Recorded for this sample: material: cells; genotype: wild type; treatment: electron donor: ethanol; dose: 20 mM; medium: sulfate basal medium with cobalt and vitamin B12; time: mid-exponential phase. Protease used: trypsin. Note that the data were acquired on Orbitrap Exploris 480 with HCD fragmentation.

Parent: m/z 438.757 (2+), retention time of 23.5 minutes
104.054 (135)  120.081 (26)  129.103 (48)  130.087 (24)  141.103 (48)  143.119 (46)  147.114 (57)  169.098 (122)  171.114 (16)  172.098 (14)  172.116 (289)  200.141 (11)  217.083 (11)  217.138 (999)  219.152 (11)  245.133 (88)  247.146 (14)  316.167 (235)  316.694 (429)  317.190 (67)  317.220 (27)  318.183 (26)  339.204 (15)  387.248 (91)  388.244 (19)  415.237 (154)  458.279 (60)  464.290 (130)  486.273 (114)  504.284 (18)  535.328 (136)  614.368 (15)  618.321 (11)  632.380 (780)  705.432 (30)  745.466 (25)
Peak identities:
147.114,y1 +K
317.220,y3 +VA
464.290,y4 +F
535.328,y5 +A
632.380,y6 +P
316.694,y6 2+
745.466,y7 +I
245.133,b2 +MI
129.103,y1-H2O
130.087,y1-NH3
200.141,y2-H2O
217.138,a2
141.103,int. PA-CO
143.119,int. VA-CO
169.098,int. PA
171.114,int. VA
219.152,int. FV-CO
247.146,int. FV
316.167,int. PAF
318.183,int. AFV
415.237,int. PAFV
486.273,int. PAFVA
104.054,imm M
120.081,imm F
Best match: MIPAFVAK - 99%
PTMs: none
Formula: C42H69N9O9S
Matched intensity: 85%
Cleavages seen: 6 of 7
Protein: NADH:ubiquinone oxidoreductase 30kDa subunit domain-containing protein (C3Y92_12735, A0A4P6HN41)
Protein positions: 1-8
Precursor neutral mass: 875.499 Da